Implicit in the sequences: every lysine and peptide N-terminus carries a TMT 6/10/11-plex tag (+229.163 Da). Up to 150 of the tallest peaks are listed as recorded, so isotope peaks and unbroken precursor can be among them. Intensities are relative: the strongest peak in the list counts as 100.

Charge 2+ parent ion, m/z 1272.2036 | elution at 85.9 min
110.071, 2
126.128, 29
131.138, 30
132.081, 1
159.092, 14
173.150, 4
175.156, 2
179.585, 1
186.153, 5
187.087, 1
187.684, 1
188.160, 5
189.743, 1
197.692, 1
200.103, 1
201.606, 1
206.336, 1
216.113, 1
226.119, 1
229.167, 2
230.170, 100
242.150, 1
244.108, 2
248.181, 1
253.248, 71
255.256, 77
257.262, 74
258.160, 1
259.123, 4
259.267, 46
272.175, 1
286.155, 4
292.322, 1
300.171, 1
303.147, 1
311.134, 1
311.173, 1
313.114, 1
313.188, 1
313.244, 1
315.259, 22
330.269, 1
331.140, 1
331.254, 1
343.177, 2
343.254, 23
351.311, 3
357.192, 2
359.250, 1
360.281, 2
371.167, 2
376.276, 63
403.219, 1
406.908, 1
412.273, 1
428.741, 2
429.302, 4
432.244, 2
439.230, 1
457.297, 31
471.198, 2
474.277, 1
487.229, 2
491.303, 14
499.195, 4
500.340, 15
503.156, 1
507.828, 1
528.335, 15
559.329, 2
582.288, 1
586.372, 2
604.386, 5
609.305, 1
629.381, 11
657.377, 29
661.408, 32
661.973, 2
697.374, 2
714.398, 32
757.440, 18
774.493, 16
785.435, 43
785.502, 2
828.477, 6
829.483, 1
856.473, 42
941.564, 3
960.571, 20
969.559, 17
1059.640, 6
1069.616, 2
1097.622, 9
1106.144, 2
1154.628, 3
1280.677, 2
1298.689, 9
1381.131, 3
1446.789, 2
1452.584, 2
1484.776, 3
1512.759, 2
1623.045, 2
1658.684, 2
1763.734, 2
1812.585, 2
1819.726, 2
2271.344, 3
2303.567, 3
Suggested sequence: INAEGAALQGSGWVWLGLDK (confidence 0.99)
PTMs: only the fixed ones | Calculated monoisotopic mass: 2542.3950 Da | Share of listed intensity explained: 65% | Protein: Superoxide dismutase (KIW84_052142, A0A9D5AH16) | Location: 155-174 | Taxon: Pisum sativum | Measured neutral mass: 2542.393 Da
Peak identities:
  126.128 reporter ion
  131.138 reporter ion
  159.092 imm(W)
  200.103 GAA internal
  216.113 GW-CO internal
  230.170 intact tag
  242.150 LQ internal
  244.108 GW internal
  258.160 WV-CO internal
  272.175 WL-CO internal
  286.155 WV internal
  300.171 WL internal
  313.188 ALQ internal
  315.259 a(1)
  331.140 SGW internal
  343.177 GWV internal
  343.254 b(1)
  357.192 WLG internal
  359.250 y(1)-NH3
  376.276 y(1)
  429.302 a(2)
  457.297 b(2)
  474.277 y(2)-NH3
  491.303 y(2)
  500.340 a(3)
  528.335 b(3)
  586.372 y(3)-H2O
  604.386 y(3)
  629.381 a(4)
  657.377 b(4)
  661.408 y(4)
  697.374 b(5)-NH3
  714.398 b(5)
  757.440 a(6)
  774.493 y(5)
  785.435 b(6)
  828.477 a(7)
  829.483 a(7) isotope
  856.473 b(7)
  941.564 a(8)
  960.571 y(6)
  969.559 b(8)
  1059.640 y(7)
  1069.616 a(9)
  1097.622 b(9)
  1154.628 b(10)
  1280.677 b(12)-H2O
  1298.689 b(12)
  1446.789 y(11)
  1484.776 b(13)

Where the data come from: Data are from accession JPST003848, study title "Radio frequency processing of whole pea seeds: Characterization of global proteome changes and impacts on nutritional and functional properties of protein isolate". Material from Lathyrus oleraceus subsp. oleraceus was analysed. The sample: material: seed protein isolate. Protease for the digest: trypsin. Measurements were performed with Q Exactive as the instrument.